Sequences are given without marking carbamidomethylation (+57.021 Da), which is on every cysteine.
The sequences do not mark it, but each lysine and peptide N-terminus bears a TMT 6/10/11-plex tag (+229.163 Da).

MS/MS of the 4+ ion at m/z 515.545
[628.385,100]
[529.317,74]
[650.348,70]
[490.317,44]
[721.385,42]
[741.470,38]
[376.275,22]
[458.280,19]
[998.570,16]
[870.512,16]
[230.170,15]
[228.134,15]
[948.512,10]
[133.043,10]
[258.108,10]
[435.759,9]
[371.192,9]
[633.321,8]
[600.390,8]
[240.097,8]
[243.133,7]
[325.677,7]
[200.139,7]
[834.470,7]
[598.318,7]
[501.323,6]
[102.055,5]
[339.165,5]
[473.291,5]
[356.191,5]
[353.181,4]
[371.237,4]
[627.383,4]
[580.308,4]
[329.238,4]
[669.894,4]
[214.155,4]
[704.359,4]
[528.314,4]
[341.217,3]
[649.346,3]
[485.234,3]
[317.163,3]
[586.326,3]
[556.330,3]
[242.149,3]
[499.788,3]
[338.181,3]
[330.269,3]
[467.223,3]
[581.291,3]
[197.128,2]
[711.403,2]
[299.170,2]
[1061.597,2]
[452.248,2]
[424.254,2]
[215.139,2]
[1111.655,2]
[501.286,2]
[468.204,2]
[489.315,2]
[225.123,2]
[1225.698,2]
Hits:
#1 VEAVLEQINIACNK | 99%
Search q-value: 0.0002; From protein: Serine hydroxymethyltransferase (CTHT_0016310, G0S282); Protein positions: 372-385; Neutral mass: 2058.151 Da
Peak labels:
m/z 376.275: y1+ +K
m/z 490.317: y2+ +N
m/z 650.348: y3+ +C
m/z 325.677: y3++
m/z 721.385: y4+ +A
m/z 834.470: y5+ +I
m/z 948.512: y6+ +N
m/z 1061.597: y7+ +I
m/z 329.238: b1+ +V
m/z 458.280: b2+ +E
m/z 529.317: b3+ +A
m/z 628.385: b4+ +V
m/z 741.470: b5+ +L
m/z 870.512: b6+ +E
m/z 998.570: b7+ +Q
m/z 1111.655: b8+ +I
m/z 1225.698: b9+ +N
m/z 473.291: y2-NH3+
m/z 633.321: y3-NH3+
m/z 317.163: y3-NH3++
m/z 704.359: y4-NH3+
m/z 501.323: a3+
m/z 600.390: a4+
m/z 200.139: internal IN-CO
m/z 214.155: internal QI-CO
m/z 215.139: internal LE-CO
m/z 225.123: internal LE-H2O
m/z 228.134: internal IN
m/z 240.097: internal EQ-H2O
m/z 242.149: internal QI
m/z 243.133: internal LE
m/z 258.108: internal EQ
m/z 299.170: internal NIA
m/z 341.217: internal INI
m/z 353.181: internal LEQ-H2O
m/z 356.191: internal QIN
m/z 371.192: internal LEQ
m/z 485.234: internal EQIN
m/z 102.055: E immonium
m/z 133.043: C(cam) immonium
m/z 230.170: whole tag

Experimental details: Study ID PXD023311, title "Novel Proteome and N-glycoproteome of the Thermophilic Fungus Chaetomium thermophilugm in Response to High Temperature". The sample was prepared from Thermochaetoides thermophila. The sample: strain: CGMCC 3.17990; material: mycelium; medium: CCM medium; time: 3 days growth; temperature: 30, 50 and 55 °C mixed in one TMT set; fraction: 14. The enzyme used for digestion was trypsin. The peptide ions were fragmented by HCD; the mass spectrometer was Q Exactive Plus.